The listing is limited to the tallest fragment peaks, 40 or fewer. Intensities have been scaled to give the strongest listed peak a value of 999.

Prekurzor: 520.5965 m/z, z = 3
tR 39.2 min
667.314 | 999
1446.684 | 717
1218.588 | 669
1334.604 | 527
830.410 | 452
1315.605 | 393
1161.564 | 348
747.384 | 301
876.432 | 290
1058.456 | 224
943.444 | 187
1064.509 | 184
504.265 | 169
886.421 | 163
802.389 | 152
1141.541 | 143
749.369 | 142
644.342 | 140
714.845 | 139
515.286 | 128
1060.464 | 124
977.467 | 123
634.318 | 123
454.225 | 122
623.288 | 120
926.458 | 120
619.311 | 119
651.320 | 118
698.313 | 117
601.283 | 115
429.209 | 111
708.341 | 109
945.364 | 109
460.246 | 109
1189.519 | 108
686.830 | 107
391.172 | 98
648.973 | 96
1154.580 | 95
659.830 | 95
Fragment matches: 504.265 (y4), 747.384 (y6), 876.432 (y7), 977.467 (y8), 1064.509 (y9), 1161.564 (y10), 1218.588 (y11), 667.314 (y12^2+), 1446.684 (y13), 601.283 (y5-H2O), 1315.605 (y12-H2O), 714.845 (y13-H2O^2+), 634.318 (b12-NH3^2+)
Best match: LLDGPSTEKDLDEK
Estimated confidence: 99%
Explained intensity: 52%
Backbone bonds with an ion: 9 of 13
Protein match: Transcription elongation factor A protein 1 (TCEA1, P23193)
Location: 76-89
Measured neutral mass: 1558.768 Da

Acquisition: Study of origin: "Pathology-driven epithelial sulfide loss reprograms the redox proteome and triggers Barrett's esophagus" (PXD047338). The sample originates from Homo sapiens. Sample conditions: material: esophageal biopsy. Proteins were digested with trypsin. Mass spectrometer used: timsTOF Pro 2.